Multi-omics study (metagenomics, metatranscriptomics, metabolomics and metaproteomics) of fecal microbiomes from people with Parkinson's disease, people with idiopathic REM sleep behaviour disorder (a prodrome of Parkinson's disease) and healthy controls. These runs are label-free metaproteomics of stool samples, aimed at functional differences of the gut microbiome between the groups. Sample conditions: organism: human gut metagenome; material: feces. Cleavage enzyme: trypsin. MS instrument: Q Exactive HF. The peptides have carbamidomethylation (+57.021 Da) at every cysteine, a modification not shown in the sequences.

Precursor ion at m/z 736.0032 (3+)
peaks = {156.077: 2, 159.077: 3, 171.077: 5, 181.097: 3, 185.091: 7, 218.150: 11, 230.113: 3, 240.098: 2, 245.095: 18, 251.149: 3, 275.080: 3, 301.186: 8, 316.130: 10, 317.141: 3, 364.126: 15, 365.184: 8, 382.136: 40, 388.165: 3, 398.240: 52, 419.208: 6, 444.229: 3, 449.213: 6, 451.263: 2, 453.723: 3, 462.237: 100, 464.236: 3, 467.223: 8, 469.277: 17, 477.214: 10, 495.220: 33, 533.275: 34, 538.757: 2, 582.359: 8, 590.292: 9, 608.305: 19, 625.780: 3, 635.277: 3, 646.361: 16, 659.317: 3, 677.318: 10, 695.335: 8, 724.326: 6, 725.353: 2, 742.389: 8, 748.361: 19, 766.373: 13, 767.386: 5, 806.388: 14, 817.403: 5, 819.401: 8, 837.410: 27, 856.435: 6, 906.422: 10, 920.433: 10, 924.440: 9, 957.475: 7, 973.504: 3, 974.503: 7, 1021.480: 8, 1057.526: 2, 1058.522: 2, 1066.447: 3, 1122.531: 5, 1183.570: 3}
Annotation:
m/z 159.077: internal SA
m/z 218.150: y2
m/z 230.113: internal SAA
m/z 245.095: internal PM[Oxidation]
m/z 251.149: internal HI
m/z 275.080: internal NC
m/z 301.186: y3-CH4SO
m/z 316.130: internal APM[Oxidation]
m/z 364.126: b3-H2O
m/z 365.184: y3
m/z 382.136: b3
m/z 388.165: internal NCL
m/z 398.240: y4-CH4SO
m/z 419.208: b8++
m/z 444.229: y4-H2O
m/z 451.263: internal HIIS
m/z 453.723: b9-H2O++
m/z 462.237: y4
m/z 467.223: a4
m/z 469.277: y5-CH4SO
m/z 477.214: b4-H2O
m/z 495.220: b4
m/z 533.275: y5
m/z 582.359: y6-CH4SO
m/z 590.292: b5-H2O
m/z 608.305: b5
m/z 646.361: y6
m/z 695.335: b6
m/z 742.389: y7-CH4SO
m/z 748.361: b7-H2O
m/z 766.373: b7
m/z 806.388: y7
m/z 819.401: b8-H2O
m/z 837.410: b8
m/z 856.435: y8-CH4SO
m/z 920.433: y8
m/z 924.440: b9
m/z 957.475: y9-CH4SO
m/z 1021.480: y9
m/z 1058.522: y10-CH4SO
m/z 1122.531: y10
Leading candidate: EDHIISAASCTTNCLAPM[Oxidation]AK - 99%
Formula: C89H148N26O33S3; Precursor mass error: +0.6 ppm; Matched intensity: 86%; Bond coverage: 16 of 19; Precursor neutral mass: 2204.988 Da